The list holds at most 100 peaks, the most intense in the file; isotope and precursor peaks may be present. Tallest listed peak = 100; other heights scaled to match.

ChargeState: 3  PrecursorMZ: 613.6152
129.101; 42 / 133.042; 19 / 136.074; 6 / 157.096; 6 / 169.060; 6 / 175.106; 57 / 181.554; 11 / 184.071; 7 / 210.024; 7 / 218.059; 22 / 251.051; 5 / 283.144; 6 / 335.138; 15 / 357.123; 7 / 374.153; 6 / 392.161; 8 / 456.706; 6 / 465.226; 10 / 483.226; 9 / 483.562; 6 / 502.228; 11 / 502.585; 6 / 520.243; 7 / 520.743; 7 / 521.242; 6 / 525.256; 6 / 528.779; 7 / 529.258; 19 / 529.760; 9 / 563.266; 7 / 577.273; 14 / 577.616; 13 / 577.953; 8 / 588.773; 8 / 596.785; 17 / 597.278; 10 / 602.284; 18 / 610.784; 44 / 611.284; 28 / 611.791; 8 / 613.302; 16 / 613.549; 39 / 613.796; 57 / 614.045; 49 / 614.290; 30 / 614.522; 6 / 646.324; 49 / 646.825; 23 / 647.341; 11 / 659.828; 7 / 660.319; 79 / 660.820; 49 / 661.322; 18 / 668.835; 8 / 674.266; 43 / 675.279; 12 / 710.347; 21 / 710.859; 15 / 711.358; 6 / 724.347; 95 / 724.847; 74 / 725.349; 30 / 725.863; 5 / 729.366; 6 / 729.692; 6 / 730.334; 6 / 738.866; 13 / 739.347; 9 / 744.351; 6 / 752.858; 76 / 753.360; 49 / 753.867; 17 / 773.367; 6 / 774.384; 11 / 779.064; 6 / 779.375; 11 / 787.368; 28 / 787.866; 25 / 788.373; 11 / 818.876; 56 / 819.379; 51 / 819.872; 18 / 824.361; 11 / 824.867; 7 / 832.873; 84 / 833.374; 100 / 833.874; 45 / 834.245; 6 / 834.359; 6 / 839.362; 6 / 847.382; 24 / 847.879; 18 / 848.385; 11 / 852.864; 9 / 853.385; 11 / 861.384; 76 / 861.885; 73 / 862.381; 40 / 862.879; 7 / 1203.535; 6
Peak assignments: y2 175.11, y3 335.14, y4 392.16, b5 674.27, b7++ 465.23, b8++ 529.26, b9++ 610.78, b10++ 660.32, b11++ 724.35, b12++ 752.86, b13++ 832.87, b14++ 861.38, y2-H2O 157.10, y4-H2O 374.15, y12-NH3++ 710.35, b7-NH3++ 456.71, b8-H2O++ 520.24, b8-NH3++ 520.74, b9-NH3 1203.54, b12-NH3++ 744.35, b13-NH3++ 824.36, b14-NH3++ 852.86, a1 133.04, GC[+57.0215] internal 218.06, imm. Y 136.07, b8-NH3++ isotope 521.24, b8++ isotope 529.76, b9++ isotope 611.28, b9++ 2nd isotope 611.79, b10++ isotope 660.82, b10++ 2nd isotope 661.32, b11++ isotope 724.85, b11++ 2nd isotope 725.35, b12++ isotope 753.36, b12++ 2nd isotope 753.87, b13-NH3++ isotope 824.87, b13++ isotope 833.37, b13++ 2nd isotope 833.87, b14++ isotope 861.89, b14++ 2nd isotope 862.38, b14++ 3rd isotope 862.88
Candidate: C[+57.0215]QNRDVRQYVQGC[+57.0215]GV
Probability: 99%
Modifications: carbamidomethylation on C1 and carbamidomethylation on C13 | Elemental formula: C73H119N27O25S2 | Cleavages seen: 9 of 14 | Source protein: Lysozyme C (LYZ, P61626) | Location: 134-148 | Precursor neutral mass: 1837.824 Da | Order not fixed by the main ion series: C1-D5, V6-R7

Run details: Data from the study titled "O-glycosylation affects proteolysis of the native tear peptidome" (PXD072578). Sample source (organism): Homo sapiens. The experiment did not involve protease digestion of the sample. How were the spectra acquired? On Orbitrap Eclipse, using HCD.